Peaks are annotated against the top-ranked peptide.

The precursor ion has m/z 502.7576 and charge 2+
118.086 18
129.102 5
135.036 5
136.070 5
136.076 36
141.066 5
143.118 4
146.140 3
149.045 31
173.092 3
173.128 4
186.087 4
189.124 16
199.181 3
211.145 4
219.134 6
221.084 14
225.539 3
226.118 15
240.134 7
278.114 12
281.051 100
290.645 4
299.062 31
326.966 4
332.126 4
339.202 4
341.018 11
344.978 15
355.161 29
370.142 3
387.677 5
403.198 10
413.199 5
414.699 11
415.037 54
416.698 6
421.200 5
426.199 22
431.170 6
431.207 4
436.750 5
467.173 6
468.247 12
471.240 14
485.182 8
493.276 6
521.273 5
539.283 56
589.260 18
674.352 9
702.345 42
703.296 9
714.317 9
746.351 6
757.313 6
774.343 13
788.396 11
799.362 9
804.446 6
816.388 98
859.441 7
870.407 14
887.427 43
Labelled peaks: 118.086 = y1, 189.124 = y2, 211.145 = b2, 339.202 = b3, 468.247 = b4, 539.283 = b5, 702.345 = b6, 816.388 = b7, 887.427 = b8, 521.273 = b5-H2O, 799.362 = b7-NH3, 870.407 = b8-NH3, 674.352 = a6, 788.396 = a7, 355.161 = internal-PQE, 426.199 = internal-PQEA, 589.260 = internal-PQEAY, 136.076 = imm(Y)
ID: IPQEAYNAV - 98%
PTMs: none
Monoisotopic mass: 1003.4975 Da
Precursor error: +3.2 ppm
Intensity explained: 47%
Cleavages seen: 7 of 8
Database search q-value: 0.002
Source protein: Transcriptional regulator QRICH1 (QRICH1, Q2TAL8)
Species: Homo sapiens
Residues whose order the peaks leave open: I1-P2

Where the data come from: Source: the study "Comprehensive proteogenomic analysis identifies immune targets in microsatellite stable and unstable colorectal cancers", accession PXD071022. Species sampled: Homo sapiens. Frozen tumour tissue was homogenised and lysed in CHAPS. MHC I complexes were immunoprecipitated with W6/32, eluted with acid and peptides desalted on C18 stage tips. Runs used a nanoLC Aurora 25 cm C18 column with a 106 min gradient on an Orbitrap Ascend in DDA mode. Recorded for this sample: material: primary tumor tissue (large intestine); clinical group: mucinous adenocarcinoma; extract: HLA class I peptides (W6/32 immunoprecipitation). No protease step here; the peptides were measured undigested. Instrument of acquisition: Orbitrap Ascend.